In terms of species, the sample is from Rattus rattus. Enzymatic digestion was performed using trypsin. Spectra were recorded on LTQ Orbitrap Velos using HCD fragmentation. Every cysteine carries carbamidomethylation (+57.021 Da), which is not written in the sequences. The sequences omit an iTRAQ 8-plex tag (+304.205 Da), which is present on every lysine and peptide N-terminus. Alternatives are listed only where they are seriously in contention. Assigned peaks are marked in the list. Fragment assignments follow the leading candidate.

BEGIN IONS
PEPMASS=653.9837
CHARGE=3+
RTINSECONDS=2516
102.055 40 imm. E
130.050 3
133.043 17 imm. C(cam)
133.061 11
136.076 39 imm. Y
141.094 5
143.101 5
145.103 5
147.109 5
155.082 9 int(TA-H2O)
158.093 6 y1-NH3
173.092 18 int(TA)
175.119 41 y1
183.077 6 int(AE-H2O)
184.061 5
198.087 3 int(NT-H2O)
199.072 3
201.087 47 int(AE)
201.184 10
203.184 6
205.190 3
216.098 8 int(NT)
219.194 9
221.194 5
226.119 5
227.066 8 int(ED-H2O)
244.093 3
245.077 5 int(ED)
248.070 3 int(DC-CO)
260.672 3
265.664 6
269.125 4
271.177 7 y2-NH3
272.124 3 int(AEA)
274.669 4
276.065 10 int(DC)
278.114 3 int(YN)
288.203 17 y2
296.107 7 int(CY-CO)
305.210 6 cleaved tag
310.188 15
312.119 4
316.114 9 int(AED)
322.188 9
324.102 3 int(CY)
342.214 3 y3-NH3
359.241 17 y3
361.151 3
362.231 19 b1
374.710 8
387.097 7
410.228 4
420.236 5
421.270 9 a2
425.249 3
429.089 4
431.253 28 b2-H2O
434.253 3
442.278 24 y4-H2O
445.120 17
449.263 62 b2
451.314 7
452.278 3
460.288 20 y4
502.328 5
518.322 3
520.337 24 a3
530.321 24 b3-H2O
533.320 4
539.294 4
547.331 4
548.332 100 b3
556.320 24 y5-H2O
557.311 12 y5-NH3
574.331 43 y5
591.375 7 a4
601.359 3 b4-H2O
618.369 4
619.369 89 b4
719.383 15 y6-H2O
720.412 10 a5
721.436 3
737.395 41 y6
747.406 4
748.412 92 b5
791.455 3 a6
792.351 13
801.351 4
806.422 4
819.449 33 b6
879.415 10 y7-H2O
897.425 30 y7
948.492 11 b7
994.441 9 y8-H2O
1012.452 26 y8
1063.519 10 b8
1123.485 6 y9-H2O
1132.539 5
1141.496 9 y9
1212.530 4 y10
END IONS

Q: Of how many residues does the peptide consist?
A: It contains 15 residues.

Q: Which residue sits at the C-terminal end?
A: R = arginine.

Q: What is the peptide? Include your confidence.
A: GSVAEAEDCYNTALR
Reliability: near certain

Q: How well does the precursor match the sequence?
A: The mass error is -0.9 ppm, as the calculated m/z is 653.9843.

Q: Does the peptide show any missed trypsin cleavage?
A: None.